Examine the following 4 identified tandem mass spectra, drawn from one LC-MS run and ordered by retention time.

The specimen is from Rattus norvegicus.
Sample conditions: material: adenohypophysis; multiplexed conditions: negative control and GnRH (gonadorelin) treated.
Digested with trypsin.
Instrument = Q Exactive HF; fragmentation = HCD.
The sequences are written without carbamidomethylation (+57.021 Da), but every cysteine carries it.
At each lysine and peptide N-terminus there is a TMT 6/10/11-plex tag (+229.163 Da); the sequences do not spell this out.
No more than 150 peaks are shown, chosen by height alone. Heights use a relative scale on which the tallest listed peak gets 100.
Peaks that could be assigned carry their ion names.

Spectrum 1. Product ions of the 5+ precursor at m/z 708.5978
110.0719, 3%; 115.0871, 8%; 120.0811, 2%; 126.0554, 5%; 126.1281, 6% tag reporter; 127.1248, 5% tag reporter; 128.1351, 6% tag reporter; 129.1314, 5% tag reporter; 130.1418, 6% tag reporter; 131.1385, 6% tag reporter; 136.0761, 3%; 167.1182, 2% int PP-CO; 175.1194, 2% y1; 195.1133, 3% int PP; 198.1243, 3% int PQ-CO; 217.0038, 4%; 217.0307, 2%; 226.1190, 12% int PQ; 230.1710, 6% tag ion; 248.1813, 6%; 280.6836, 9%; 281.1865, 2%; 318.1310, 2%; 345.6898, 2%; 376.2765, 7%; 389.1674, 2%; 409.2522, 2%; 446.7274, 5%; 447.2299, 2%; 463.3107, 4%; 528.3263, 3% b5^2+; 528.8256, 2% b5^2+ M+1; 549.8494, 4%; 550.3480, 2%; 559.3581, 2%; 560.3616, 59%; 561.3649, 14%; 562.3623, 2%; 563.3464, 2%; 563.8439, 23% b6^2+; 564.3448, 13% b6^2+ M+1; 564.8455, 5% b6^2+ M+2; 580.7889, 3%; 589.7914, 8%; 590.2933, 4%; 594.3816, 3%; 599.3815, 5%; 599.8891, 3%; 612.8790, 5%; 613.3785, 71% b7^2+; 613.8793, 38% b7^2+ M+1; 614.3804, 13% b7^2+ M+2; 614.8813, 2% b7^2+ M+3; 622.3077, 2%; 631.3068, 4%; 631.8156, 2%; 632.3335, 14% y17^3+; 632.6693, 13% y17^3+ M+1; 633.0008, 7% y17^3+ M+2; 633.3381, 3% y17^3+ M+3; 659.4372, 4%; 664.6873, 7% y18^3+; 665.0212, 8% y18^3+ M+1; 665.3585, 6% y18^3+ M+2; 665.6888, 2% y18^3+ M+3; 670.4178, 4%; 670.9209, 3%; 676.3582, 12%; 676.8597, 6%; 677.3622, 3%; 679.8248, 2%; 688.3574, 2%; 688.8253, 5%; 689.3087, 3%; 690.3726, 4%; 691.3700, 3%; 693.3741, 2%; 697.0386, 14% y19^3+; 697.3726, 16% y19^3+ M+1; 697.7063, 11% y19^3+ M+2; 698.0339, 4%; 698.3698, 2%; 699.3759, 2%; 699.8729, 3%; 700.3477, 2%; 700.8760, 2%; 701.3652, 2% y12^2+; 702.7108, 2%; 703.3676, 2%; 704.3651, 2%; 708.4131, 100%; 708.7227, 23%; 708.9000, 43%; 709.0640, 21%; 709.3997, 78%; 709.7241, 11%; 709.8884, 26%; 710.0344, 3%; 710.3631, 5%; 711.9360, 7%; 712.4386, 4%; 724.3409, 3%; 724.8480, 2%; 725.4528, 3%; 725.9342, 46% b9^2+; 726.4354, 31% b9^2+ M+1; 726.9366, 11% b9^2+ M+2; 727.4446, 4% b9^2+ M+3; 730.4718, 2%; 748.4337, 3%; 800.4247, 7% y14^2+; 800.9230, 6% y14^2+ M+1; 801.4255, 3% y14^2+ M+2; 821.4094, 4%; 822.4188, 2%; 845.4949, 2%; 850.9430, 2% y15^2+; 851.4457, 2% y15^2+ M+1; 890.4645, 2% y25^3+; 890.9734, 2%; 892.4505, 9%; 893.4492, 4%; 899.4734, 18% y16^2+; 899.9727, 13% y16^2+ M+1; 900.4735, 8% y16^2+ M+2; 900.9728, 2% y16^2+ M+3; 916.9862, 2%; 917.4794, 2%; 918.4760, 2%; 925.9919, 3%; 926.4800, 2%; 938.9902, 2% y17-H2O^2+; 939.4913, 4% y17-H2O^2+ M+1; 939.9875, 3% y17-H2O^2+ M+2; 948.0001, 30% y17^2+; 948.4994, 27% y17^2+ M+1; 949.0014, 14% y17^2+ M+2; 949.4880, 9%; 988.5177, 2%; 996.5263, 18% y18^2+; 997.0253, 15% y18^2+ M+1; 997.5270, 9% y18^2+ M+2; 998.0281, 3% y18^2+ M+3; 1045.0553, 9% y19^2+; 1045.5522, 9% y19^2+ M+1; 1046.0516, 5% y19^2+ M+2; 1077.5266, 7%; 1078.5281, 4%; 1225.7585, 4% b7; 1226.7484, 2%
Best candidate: KWPQGAVPQPPPPTPTTTEITTTPERPR (99%)
Explained intensity: 49%
Measured neutral mass: 3537.953 Da

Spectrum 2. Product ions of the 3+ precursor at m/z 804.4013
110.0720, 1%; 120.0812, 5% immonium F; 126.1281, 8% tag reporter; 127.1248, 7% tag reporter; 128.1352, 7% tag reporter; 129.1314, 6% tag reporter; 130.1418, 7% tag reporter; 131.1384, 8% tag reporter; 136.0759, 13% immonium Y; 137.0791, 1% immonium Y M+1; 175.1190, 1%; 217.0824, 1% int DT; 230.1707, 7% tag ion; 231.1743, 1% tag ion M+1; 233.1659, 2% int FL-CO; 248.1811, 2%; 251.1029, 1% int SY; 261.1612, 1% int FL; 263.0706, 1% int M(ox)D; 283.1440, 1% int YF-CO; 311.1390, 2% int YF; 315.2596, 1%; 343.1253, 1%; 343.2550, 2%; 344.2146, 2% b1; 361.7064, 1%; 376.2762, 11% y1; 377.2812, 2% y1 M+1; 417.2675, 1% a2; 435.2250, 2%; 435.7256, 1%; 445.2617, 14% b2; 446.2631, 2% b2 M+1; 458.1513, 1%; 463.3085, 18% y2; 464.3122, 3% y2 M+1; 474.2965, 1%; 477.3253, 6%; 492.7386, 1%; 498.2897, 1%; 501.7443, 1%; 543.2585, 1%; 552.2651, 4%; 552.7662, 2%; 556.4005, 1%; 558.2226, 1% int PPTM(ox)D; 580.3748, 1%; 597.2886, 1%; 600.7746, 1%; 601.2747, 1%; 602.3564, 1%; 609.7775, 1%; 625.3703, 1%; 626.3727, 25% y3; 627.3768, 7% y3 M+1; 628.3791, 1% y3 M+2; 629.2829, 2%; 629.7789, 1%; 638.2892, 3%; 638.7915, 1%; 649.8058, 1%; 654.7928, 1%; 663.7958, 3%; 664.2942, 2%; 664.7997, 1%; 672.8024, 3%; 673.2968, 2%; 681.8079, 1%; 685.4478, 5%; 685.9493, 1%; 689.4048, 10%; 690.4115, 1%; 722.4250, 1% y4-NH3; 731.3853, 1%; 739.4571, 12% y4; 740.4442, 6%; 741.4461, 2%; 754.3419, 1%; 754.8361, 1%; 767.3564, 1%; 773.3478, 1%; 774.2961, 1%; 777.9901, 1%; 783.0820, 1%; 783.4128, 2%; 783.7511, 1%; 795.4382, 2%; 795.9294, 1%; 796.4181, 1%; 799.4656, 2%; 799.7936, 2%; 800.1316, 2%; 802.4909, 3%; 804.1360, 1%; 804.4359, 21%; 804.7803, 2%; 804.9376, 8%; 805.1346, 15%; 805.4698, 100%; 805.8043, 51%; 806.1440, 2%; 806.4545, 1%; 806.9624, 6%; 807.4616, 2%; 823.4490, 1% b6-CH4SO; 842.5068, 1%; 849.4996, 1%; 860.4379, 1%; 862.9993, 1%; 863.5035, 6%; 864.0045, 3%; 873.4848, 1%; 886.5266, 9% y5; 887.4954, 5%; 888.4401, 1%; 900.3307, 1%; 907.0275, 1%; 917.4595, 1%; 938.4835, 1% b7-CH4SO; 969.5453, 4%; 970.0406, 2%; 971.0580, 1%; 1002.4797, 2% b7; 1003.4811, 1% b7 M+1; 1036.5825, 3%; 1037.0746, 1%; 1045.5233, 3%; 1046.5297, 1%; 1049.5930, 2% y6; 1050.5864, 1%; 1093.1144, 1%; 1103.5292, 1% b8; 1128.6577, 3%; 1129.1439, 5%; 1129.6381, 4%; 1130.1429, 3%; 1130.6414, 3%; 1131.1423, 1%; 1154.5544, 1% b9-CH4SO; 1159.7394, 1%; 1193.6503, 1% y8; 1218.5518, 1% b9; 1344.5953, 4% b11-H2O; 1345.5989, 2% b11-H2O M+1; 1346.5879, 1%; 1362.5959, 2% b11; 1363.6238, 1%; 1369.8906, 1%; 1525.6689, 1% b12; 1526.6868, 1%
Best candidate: NTPPTM(ox)DTDGSYFLYSK (99%)
Explained intensity: 35%
Measured neutral mass: 2410.182 Da

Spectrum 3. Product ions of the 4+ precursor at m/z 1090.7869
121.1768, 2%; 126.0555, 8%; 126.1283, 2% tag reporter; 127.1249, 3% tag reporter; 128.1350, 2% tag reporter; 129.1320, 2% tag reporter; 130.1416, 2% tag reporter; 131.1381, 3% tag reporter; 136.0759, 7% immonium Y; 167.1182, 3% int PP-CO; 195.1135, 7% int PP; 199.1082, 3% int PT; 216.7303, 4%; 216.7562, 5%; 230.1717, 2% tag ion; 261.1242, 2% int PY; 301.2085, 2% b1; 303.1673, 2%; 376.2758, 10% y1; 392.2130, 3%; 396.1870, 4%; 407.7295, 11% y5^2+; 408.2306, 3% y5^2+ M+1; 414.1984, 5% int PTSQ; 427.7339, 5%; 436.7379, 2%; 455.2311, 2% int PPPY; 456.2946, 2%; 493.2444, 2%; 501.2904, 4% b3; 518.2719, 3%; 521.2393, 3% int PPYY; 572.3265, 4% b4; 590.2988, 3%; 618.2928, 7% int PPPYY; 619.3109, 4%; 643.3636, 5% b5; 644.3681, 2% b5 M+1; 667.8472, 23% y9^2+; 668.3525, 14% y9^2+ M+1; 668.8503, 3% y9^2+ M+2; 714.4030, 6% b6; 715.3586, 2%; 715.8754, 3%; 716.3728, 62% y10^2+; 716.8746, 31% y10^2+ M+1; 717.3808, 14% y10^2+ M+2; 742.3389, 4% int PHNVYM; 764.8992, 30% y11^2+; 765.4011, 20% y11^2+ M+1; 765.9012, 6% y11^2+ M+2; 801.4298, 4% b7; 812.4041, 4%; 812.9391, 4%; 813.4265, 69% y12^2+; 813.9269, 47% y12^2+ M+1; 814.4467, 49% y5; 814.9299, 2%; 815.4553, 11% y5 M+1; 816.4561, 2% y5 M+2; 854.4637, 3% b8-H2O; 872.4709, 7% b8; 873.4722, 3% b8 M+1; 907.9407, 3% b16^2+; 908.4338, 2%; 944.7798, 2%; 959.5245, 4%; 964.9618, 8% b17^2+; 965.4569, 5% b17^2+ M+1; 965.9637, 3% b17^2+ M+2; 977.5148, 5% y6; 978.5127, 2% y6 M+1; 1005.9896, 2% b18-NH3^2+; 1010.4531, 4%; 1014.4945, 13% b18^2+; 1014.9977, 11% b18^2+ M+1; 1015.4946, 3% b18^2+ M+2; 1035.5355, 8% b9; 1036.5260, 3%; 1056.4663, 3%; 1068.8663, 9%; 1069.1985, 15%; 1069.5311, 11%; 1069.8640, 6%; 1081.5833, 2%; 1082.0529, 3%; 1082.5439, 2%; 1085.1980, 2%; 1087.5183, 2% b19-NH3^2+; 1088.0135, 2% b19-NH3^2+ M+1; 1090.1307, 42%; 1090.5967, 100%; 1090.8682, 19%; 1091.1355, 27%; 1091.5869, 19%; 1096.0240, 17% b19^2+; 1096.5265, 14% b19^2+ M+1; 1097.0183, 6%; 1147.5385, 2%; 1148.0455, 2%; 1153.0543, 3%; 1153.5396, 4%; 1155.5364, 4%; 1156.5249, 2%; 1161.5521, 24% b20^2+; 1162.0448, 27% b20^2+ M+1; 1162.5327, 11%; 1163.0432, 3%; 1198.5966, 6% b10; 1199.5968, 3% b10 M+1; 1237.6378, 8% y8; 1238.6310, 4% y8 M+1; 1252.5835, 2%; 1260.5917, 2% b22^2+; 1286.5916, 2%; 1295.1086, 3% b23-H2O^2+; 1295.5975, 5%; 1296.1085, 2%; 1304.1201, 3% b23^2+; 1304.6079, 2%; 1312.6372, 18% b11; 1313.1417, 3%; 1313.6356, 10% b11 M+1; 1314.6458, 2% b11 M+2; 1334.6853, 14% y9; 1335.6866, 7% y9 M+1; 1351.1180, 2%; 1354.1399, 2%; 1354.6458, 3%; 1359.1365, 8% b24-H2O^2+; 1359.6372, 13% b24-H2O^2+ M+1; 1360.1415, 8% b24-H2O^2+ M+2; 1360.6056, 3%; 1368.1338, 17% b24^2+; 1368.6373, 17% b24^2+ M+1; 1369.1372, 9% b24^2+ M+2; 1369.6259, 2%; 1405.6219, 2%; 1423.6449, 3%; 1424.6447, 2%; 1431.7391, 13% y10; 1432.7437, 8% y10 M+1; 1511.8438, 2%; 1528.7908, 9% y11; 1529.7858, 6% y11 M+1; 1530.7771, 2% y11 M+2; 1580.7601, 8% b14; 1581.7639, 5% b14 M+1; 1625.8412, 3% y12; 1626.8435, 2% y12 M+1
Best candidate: AAEAAASAYYNPGNPHNVYMPTSQPPPPPYYPPEDK (99%)
Explained intensity: 68%
Measured neutral mass: 4359.118 Da

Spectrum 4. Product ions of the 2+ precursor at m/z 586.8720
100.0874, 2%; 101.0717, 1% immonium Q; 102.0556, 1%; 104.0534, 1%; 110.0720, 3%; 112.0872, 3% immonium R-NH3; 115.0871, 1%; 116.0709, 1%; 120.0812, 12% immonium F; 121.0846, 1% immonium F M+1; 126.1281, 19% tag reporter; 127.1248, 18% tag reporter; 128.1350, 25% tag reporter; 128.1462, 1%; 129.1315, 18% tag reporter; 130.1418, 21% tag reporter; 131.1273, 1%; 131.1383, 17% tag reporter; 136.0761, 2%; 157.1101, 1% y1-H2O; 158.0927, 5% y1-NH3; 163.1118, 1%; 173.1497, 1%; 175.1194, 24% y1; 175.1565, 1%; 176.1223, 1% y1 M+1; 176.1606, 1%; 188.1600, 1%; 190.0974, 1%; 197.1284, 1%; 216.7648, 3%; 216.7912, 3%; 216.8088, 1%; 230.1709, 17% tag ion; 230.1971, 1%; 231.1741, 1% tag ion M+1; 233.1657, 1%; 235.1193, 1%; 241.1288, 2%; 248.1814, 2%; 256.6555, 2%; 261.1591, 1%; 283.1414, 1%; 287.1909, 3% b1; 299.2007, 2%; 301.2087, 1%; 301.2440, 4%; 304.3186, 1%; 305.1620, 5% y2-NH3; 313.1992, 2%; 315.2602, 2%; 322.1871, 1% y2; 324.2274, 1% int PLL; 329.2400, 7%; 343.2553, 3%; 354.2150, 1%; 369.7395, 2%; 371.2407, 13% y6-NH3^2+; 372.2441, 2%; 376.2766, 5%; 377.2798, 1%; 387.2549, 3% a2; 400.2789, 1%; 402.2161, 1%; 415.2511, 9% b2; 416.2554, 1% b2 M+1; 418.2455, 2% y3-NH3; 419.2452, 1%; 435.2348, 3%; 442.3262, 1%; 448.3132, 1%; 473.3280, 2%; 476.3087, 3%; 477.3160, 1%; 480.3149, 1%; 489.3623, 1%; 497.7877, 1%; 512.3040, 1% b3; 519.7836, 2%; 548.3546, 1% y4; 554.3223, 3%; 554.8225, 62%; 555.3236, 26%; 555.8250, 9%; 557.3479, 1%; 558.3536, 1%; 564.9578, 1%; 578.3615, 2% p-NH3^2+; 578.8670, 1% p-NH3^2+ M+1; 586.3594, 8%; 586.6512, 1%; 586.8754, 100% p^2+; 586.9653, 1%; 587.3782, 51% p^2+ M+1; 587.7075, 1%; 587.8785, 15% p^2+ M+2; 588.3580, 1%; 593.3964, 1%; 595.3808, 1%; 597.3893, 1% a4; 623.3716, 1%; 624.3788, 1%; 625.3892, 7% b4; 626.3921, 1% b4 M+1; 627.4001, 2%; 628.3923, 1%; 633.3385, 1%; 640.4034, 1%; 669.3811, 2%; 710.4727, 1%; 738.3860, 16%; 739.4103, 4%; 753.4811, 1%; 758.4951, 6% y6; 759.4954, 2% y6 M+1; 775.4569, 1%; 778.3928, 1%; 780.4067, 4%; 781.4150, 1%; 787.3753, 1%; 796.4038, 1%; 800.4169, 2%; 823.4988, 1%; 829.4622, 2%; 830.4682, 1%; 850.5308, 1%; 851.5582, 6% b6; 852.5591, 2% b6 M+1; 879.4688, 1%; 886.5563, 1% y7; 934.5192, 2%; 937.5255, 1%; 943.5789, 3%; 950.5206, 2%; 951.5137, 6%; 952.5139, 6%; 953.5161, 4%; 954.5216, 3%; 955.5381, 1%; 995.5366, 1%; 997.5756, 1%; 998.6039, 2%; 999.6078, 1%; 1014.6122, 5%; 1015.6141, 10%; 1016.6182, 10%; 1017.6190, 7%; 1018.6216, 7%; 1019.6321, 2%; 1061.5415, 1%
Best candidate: GQPLLLFR (99%)
Explained intensity: 56%
Measured neutral mass: 1171.729 Da